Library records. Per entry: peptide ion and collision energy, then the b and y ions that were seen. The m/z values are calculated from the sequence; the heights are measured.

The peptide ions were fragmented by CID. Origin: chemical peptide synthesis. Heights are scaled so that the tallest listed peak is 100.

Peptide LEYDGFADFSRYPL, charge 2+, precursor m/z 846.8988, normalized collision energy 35
243.134 [2] = b_2; 392.218 [15] = y_3;
406.197 [2] = b_3; 449.227 [1] = y_7 2+;
521.224 [7] = b_4; 548.319 [17] = y_4;
558.280 [1] = y_9 2+; 578.246 [2] = b_5;
586.790 [1] = y_10 2+; 635.351 [28] = y_5;
644.304 [1] = y_11 2+; 651.293 [12] = b_11 2+;
725.836 [28] = y_12 2+; 732.825 [14] = b_12 2+;
781.352 [25] = b_13 2+; 782.420 [26] = y_6;
790.357 [4] = y_13 2+; 796.351 [9] = b_7;
897.446 [32] = y_7; 911.378 [12] = b_8;
968.484 [45] = y_8; 1058.447 [10] = b_9;
1115.552 [10] = y_9; 1145.479 [7] = b_10;
1172.573 [20] = y_10; 1287.600 [11] = y_11;
1301.580 [37] = b_11; 1450.664 [7] = y_12;
1464.643 [100] = b_12; 1561.696 [1] = b_13;
1579.706 [1] = y_13

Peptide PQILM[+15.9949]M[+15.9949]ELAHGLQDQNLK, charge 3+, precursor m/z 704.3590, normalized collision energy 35
226.119 [10] = b_2; 260.197 [2] = y_2;
309.166 [1] = y_5 2+; 339.203 [9] = b_3;
373.196 [1] = y_6 2+; 374.240 [4] = y_3;
452.287 [2] = b_4; 458.248 [1] = y_8 2+;
502.298 [9] = y_4; 526.778 [13] = y_9 2+;
562.296 [4] = y_10 2+; 599.322 [16] = b_5;
617.325 [7] = y_5; 627.305 [7] = b_11 2+;
683.360 [100] = y_12 2+; 745.384 [5] = y_6;
746.358 [1] = b_6; 747.876 [10] = b_13 2+;
805.389 [18] = b_14 2+; 830.395 [13] = y_14 2+;
858.468 [3] = y_7; 869.419 [6] = b_15 2+;
875.400 [6] = b_7; 886.937 [33] = y_15 2+;
915.489 [16] = y_8; 926.440 [15] = b_16 2+;
943.479 [54] = y_16 2+; 982.982 [5] = b_17 2+;
988.484 [3] = b_8; 1007.508 [5] = y_17 2+;
1052.548 [5] = y_9; 1059.521 [7] = b_9;
1123.585 [2] = y_10; 1196.580 [3] = b_10;
1236.670 [1] = y_11; 1253.602 [1] = b_11;
1365.712 [1] = y_12; 1366.686 [1] = b_12;
1494.744 [1] = b_13; 1512.748 [1] = y_13

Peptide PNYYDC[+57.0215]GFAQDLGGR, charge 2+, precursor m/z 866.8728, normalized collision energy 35
289.162 [10] = y_3; 358.688 [1] = y_7 2+;
375.166 [20] = b_3; 402.246 [36] = y_4;
432.222 [1] = y_8 2+; 517.273 [24] = y_5;
538.230 [10] = b_4; 540.748 [1] = y_10 2+;
598.262 [1] = y_11 2+; 645.331 [26] = y_6;
653.257 [49] = b_5; 679.793 [3] = y_12 2+;
716.369 [51] = y_7; 761.325 [13] = y_13 2+;
813.287 [10] = b_6; 818.346 [4] = y_14 2+;
870.309 [1] = b_7; 920.458 [45] = y_9;
1017.377 [10] = b_8; 1080.489 [100] = y_10;
1088.414 [8] = b_9; 1195.516 [66] = y_11;
1216.473 [11] = b_10; 1331.500 [24] = b_11;
1358.579 [41] = y_12; 1444.584 [8] = b_12;
1501.605 [2] = b_13; 1521.643 [31] = y_13;
1558.627 [2] = b_14; 1635.686 [3] = y_14

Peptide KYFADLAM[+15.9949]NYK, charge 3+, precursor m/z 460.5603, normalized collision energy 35
146.586 [1] = b_2 2+; 147.113 [2] = y_1;
220.121 [1] = b_3 2+; 286.131 [10] = y_4 2+;
292.166 [1] = b_2; 310.176 [4] = y_2;
313.153 [6] = b_5 2+; 321.649 [28] = y_5 2+;
369.695 [19] = b_6 2+; 378.191 [21] = y_6 2+;
405.213 [48] = b_7 2+; 424.219 [14] = y_3;
435.705 [8] = y_7 2+; 439.234 [14] = b_3;
471.223 [1] = y_8 2+; 478.731 [6] = b_8 2+;
510.271 [5] = b_4; 535.752 [3] = b_9 2+;
544.758 [3] = y_9 2+; 571.254 [100] = y_4;
617.284 [13] = b_10 2+; 625.298 [63] = b_5;
626.289 [27] = y_10 2+; 642.292 [64] = y_5;
738.382 [36] = b_6; 755.376 [4] = y_6;
809.419 [3] = b_7; 870.403 [1] = y_7;
941.440 [1] = y_8; 956.455 [1] = b_8;
1070.498 [1] = b_9; 1088.508 [1] = y_9